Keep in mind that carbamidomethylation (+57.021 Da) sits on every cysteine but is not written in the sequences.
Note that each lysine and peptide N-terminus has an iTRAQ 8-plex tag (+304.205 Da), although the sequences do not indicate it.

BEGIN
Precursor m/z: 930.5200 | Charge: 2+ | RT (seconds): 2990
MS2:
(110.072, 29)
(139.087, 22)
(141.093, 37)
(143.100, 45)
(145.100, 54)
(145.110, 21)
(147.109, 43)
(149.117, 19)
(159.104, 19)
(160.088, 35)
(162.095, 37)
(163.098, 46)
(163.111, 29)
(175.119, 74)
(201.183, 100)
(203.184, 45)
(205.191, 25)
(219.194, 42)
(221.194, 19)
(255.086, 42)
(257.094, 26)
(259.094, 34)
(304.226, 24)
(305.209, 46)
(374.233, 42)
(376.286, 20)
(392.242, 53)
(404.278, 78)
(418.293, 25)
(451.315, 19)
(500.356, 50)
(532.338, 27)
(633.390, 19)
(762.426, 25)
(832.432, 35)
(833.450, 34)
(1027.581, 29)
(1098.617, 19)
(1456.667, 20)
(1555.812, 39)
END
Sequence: SIQEAPVSEDLVIR
ID confidence: highly likely
Alternatives: n/a
PTMs: only the fixed ones | Molecular formula: C74[13C]7H138N21[15N]O27 | Calculated mass: 1859.0307 Da | Cleavages seen: 6 of 13 | Source protein: Torsin-1A-interacting protein 1 (TOR1AIP1, Q5JTV8) | Protein's organism: Homo sapiens
Peaks accounted for:
m/z 175.12: y1
m/z 392.24: b1
m/z 500.36: y4
m/z 633.39: b3
m/z 762.43: b4
m/z 1027.58: y9
m/z 1098.62: y10
m/z 1555.81: b12-NH3

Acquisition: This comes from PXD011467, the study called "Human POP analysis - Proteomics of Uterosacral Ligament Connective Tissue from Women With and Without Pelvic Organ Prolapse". In terms of species, the sample is from Homo sapiens. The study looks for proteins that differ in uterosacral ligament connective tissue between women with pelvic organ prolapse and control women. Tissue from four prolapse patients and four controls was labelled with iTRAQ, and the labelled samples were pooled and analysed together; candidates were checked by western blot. The sample: material: uterosacral ligament connective tissue. The peptides come from proteins digested with trypsin. Mass spectrometer: Q Exactive.